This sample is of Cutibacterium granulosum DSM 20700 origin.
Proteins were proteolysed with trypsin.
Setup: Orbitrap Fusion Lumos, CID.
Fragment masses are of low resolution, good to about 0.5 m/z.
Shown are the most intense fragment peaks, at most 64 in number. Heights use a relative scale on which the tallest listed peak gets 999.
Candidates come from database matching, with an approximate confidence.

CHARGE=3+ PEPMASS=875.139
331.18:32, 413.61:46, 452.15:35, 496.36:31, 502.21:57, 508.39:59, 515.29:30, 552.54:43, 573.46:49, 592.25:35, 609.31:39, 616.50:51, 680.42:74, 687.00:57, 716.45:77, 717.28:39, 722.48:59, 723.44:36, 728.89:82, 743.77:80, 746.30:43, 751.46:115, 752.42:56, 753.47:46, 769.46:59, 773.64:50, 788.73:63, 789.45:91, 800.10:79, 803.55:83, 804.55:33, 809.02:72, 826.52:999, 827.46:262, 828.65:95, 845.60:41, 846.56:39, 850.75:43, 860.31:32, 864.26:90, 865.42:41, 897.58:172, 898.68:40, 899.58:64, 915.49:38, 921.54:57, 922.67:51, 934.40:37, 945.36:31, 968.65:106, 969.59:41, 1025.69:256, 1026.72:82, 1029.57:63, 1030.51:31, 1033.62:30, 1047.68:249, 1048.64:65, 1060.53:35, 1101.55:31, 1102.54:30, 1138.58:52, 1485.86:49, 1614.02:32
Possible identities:
* SFDLEDGLGLPEVLIGAAPLEQALR [highly likely, 90%]
PTMs: none | Monoisotopic mass: 2622.3905 Da | Backbone bonds with an ion: 10 of 24 | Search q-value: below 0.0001 | Protein match: Capsular exopolysaccharide biosynthesis protein (H641_07747, U1F9K1) | Protein positions: 306-330 | Taxon: Cutibacterium granulosum | Order not shown by the fragments: S1-E5, D6-G9, P11-V13, P19-L20, E21-R25
Assignments:
  592.25 b5
  616.50 y5
  687.00 b13 2+
  746.30 b7-H2O
  789.45 y15 2+
  800.10 b15 2+
  826.52 y7
  827.46 y7 isotope
  845.60 y16 2+
  864.26 b17 2+
  897.58 y8
  898.68 y8 isotope
  899.58 b18 2+
  934.40 b9
  968.65 y9
  969.59 y9 isotope
  1025.69 y10
  1026.72 y10 isotope
  1029.57 b10-H2O
  1030.51 b10-H2O isotope
  1047.68 b10
  1048.64 b10 isotope
  1485.86 b14